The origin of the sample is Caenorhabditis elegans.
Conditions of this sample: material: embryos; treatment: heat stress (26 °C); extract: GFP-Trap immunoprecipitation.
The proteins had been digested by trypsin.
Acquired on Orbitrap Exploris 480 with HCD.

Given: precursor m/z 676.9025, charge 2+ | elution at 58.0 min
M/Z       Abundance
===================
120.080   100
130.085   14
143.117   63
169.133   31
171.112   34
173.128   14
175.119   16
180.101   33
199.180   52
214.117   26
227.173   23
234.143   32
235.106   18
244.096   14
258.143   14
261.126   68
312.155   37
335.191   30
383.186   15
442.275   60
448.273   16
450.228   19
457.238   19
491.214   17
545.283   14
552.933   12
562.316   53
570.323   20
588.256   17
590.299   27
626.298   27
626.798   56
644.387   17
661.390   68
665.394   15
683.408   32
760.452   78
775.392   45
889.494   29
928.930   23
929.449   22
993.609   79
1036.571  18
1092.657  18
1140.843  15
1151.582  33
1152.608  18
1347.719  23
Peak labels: y(1) +R at 175.119; y(4) +PAV at 442.275; y(9) at 993.609; y(10) +V at 1092.657; b(2) +LM[Oxidation] at 261.126; b(4) +VP at 457.238; b(5) +L at 570.323; b(6) +L at 683.408; b(6)-H2O at 665.394
Leading candidate: LM[Oxidation]VPLLIDPAVR
Estimated confidence: 99%
Mods: oxidation on M2
Explained intensity: 21%
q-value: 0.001
Source protein: Acetylcholine regulator unc-18 (unc-18, P34815)
Species: Caenorhabditis elegans
Observed mass: 1351.790 Da
Stretches of unproven order: L1-M2, I7-D8, P9-V11